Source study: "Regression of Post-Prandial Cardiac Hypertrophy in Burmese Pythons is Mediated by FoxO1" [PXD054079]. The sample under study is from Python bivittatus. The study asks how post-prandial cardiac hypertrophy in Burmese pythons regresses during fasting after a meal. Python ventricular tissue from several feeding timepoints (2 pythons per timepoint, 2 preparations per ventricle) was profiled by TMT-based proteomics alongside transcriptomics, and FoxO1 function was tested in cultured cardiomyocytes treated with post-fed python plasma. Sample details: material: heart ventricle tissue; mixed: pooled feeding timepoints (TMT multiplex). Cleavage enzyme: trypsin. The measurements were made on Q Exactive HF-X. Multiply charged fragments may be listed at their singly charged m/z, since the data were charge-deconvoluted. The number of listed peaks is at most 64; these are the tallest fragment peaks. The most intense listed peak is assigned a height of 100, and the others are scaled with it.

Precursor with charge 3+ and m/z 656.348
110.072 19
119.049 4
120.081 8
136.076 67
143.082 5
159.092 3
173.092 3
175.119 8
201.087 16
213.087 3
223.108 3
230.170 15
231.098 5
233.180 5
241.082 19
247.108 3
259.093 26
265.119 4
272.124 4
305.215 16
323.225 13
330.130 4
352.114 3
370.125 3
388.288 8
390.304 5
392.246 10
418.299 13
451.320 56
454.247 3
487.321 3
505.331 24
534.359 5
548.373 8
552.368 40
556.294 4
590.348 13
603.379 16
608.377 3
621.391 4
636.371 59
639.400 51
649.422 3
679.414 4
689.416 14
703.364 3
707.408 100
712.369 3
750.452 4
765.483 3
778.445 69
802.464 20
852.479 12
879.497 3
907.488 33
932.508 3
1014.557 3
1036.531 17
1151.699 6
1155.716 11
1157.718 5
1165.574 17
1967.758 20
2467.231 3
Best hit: [TMTpro]-SLMAAEEEYSTK[TMTpro] 99%
Mods: a TMTpro tag on the N-terminus and a TMTpro tag on K12; Calculated mass: 1966.0214 Da; Matched intensity: 73%; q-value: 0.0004; From protein: Tropomyosin beta chain isoform X1 (TPM2, A0A9F2RDC0); Residues: 206-217; Organism: Python bivittatus
Identified fragments:
707.408  b4
778.445  b5
136.076  immonium Y
636.371  b3
451.320  y1
639.400  y3
552.368  y2
907.488  b6
259.093  internal EE
505.331  b2
802.464  y4
241.082  internal EE-H2O
1165.574  b8
1036.531  b7
305.215  cleaved tag
201.087  internal AE
392.246  b1
143.082  internal AA
231.098  internal EE-CO
534.359  y2-H2O
621.391  y3-H2O
679.414  a4
272.124  internal AAE
330.130  internal AEE
750.452  a5
173.092  internal AE-CO
608.377  a3
487.321  b2-H2O
879.497  a6